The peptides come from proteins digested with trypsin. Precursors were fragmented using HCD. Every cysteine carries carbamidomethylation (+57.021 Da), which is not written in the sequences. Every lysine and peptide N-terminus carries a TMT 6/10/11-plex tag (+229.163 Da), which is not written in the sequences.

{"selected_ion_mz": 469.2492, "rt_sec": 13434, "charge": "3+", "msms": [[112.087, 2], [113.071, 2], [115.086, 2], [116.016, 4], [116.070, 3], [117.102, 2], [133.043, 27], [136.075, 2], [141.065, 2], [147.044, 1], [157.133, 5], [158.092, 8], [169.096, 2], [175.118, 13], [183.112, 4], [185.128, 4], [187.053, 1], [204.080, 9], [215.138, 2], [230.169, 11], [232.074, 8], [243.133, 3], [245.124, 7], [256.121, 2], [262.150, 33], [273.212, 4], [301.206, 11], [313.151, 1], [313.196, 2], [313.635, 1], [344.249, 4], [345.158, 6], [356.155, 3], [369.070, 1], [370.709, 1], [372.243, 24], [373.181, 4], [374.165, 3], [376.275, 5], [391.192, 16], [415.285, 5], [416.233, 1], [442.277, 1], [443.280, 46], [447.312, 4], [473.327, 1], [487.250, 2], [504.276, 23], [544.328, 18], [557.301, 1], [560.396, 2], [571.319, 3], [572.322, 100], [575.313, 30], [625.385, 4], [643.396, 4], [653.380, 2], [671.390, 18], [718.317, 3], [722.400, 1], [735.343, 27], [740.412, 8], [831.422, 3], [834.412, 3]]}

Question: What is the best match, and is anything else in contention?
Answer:
* AAAEVCALESR	high

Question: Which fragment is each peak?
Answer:
175.118: y1 +R
262.150: y2 +S
391.192: y3 +E
504.276: y4 +L
575.313: y5 +A
735.343: y6 +C
834.412: y7 +V
301.206: b1 +A
372.243: b2 +A
443.280: b3 +A
572.322: b4 +E
671.390: b5 +V
831.422: b6 +C
158.092: y1-NH3
245.124: y2-NH3
373.181: y3-H2O
374.165: y3-NH3
487.250: y4-NH3
557.301: y5-H2O
718.317: y6-NH3
653.380: b5-H2O
273.212: a1
344.249: a2
415.285: a3
544.328: a4
643.396: a5
157.133: int(AL-CO)
185.128: int(AL)
204.080: int(CA-CO)
215.138: int(LE-CO)
232.074: int(CA)
243.133: int(LE)
345.158: int(CAL)
112.087: imm R-NH3
133.043: imm C(cam)
230.169: tag ion